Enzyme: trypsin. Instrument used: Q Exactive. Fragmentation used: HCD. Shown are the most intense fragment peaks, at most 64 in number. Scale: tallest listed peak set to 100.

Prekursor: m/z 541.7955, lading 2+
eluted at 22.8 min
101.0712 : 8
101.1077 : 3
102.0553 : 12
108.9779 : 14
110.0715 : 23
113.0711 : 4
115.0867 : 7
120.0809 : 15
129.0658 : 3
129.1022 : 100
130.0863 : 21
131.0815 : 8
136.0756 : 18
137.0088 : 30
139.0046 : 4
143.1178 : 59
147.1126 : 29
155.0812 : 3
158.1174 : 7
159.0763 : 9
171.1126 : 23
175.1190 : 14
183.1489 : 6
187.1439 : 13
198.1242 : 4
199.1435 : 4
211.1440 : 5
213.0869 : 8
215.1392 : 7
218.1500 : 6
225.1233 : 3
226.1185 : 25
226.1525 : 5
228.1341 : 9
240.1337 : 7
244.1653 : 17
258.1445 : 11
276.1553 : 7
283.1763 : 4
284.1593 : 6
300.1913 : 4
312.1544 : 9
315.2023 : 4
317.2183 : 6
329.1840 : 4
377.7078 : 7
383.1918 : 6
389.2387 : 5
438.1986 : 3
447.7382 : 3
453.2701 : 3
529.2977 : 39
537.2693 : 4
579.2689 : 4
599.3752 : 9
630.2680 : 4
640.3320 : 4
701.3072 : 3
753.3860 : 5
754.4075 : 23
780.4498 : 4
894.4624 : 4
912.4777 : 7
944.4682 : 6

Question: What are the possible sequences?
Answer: GIGTPQPDVAK
Estimated confidence: secure
Also possible: none in contention

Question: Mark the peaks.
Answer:
101.0712,imm(Q)
101.1077,imm(K)
129.1022,y1-18
130.0863,y1-17
143.1178,a2
147.1126,y1
171.1126,b2
218.1500,y2
228.1341,b3
300.1913,y3-17
312.1544,int(PDV)
317.2183,y3
329.1840,b4
377.7078,y7(2+)
383.1918,int(PDVA)
438.1986,int(PQPD)
447.7382,y9-18(2+)
529.2977,y5
537.2693,b6-17
640.3320,y6-17
754.4075,y7
894.4624,y9-18
912.4777,y9